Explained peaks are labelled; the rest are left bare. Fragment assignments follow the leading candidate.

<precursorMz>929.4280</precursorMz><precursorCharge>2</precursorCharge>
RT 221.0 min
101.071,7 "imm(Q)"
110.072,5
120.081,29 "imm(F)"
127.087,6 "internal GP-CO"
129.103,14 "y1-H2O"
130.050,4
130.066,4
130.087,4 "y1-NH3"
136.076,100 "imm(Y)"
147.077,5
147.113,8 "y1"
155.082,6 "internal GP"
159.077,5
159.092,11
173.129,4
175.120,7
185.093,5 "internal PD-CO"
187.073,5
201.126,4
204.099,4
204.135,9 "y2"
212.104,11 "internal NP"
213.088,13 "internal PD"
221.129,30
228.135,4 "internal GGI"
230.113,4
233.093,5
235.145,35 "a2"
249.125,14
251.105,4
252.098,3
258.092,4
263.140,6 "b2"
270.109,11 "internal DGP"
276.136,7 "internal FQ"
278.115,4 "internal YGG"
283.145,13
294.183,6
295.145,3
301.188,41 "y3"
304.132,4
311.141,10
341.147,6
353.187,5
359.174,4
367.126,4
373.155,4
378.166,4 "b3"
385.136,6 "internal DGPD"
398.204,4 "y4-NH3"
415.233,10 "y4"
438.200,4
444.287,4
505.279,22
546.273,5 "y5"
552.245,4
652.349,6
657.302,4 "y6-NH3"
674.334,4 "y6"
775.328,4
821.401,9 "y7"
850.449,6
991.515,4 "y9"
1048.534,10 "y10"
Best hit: YVDGPDYGGIFQMNPGK
ID confidence: confident
Close rivals: none in contention
Mods: none
Monoisotopic mass: 1856.8403 Da
Error: +0.6 ppm
Intensity explained: 62%
Bonds covered: 11 of 16

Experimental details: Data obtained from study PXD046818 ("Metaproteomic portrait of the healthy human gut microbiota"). Sample details: organism: human gut metagenome; material: feces; clinical group: healthy. Proteins were digested with trypsin. Recorded with HCD fragmentation (instrument: orbitrap).